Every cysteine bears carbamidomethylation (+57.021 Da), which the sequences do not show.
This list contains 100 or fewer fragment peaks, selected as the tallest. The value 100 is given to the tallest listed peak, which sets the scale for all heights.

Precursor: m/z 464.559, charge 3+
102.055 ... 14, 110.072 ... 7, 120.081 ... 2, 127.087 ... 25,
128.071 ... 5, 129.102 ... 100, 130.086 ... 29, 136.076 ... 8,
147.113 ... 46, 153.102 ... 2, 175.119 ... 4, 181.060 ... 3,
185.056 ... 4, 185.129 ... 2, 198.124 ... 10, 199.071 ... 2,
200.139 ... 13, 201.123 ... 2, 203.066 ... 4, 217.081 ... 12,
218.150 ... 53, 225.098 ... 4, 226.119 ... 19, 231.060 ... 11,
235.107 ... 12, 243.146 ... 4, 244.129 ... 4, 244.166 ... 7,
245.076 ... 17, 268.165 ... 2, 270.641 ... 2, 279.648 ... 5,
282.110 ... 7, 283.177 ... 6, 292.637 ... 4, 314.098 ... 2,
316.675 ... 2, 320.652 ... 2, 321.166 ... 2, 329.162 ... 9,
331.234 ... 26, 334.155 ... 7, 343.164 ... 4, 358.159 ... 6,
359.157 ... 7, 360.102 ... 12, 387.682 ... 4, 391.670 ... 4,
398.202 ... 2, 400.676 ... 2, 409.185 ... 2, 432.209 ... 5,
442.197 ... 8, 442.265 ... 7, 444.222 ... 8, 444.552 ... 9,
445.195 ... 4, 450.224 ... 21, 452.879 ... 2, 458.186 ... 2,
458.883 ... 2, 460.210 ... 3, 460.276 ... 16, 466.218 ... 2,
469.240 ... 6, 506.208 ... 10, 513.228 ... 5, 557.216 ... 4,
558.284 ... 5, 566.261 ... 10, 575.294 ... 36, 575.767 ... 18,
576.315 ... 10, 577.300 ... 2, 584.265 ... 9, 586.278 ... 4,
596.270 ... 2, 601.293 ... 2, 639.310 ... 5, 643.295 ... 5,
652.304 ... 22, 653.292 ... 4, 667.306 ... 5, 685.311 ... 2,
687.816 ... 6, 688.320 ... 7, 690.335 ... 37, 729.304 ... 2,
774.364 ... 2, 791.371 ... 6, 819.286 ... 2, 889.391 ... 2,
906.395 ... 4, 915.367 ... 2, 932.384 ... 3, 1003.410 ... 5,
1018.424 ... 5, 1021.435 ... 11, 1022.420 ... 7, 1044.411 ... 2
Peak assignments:
mz,ion
102.055,immonium E
129.102,y1-H2O
130.086,y1-NH3
147.113,y1
185.129,IA internal
199.071,DT-H2O internal
200.139,y2-H2O
201.123,y2-NH3
203.066,DD-CO internal
217.081,DT internal
218.150,y2
226.119,b2-NH3
231.060,DD internal
243.146,b2
244.129,KD internal
245.076,DE internal
279.648,y5-NH3++
292.637,b5-NH3++
331.234,y3
343.164,b6-NH3++
358.159,DEI internal
359.157,KDD internal
360.102,DDE internal
387.682,y7-NH3++
400.676,b7-NH3++
409.185,b7++
442.265,y4-H2O
445.195,y8-NH3++
458.186,b8-NH3++
458.883,parent-NH3+++
460.276,y4
469.240,b4-NH3
558.284,y5-NH3
566.261,y10-H2O++
575.294,y5
584.265,b5-NH3
601.293,b5
639.310,y11++
685.311,b6-NH3
690.335,y6
774.364,y7-NH3
791.371,y7
889.391,y8-NH3
906.395,y8
915.367,b8-NH3
932.384,b8
1003.410,y9-H2O
1021.435,y9
1044.411,b9-NH3
Ranking:
* (+43.01)-AKKDDTDDEIAK: 99%
Mods: carbamylation on the N-terminus
Formula: C56H94N16O25
Intensity explained: 65%
Bonds covered: 11 of 11
Species: Homo sapiens
Measured neutral mass: 1390.655 Da
Order taken from the database: none

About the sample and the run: Species: Homo sapiens. Sample details: strain: LoVo. Proteolytic enzyme: trypsin. Fragmented by HCD.